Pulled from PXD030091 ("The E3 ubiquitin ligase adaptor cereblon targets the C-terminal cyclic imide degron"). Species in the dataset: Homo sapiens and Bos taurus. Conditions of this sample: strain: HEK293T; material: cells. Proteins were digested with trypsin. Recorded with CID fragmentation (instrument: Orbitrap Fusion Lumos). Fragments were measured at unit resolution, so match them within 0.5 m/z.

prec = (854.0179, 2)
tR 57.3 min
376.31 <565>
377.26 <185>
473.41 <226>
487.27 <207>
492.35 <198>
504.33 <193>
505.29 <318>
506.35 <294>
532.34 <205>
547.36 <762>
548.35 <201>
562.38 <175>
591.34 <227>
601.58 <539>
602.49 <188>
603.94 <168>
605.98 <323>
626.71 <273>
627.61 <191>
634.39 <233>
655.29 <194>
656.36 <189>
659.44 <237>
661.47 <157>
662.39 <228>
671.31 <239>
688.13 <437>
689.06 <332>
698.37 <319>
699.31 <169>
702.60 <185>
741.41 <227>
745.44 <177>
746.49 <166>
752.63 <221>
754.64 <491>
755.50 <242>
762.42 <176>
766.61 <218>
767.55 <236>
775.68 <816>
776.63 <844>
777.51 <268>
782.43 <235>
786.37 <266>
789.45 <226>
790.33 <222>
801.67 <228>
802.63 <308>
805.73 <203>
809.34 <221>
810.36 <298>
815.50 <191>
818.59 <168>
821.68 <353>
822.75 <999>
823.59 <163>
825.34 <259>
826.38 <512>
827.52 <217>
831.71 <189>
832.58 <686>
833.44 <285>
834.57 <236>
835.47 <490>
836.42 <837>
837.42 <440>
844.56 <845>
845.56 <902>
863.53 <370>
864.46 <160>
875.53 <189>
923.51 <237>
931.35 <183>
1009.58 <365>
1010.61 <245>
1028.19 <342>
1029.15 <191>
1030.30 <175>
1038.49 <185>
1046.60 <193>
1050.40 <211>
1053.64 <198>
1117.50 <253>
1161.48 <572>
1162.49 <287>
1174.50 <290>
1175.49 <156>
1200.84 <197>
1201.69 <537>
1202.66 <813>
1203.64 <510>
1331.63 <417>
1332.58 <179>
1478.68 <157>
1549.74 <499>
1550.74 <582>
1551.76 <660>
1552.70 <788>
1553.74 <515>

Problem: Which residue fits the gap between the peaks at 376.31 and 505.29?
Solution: The gap comes to 128.98. The residue that fits is glutamate (E), residue mass 129.04.

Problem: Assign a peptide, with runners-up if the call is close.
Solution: [TMT6plex]-FEK[TMT6plex]PLEEK[TMT6plex] - high

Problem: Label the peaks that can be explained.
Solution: 376.31 is y(1) +K[TMT6plex]; 505.29 is y(2) +E; 634.39 is y(3) +E; 844.56 is y(5) +PL; 1201.69 is y(6) +K[TMT6plex]; 601.58 is y(6)²⁺; 863.53 is b(3) +[TMT6plex]-FEK[TMT6plex]; 1202.66 is b(6) +PLE; 1331.63 is b(7) +E; 487.27 is y(2)-H2O; 835.47 is a(3); 864.46 is b(3) isotope; 1203.64 is b(6) isotope; 1332.58 is b(7) isotope

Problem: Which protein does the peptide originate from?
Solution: SERPINE1 mRNA-binding protein 1 (SERBP1, Q8NC51, Homo sapiens), residues 138 to 145; it is shared, with other genes numbering 1.

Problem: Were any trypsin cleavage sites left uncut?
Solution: No.

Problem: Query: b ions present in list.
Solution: b3, b6 and b7.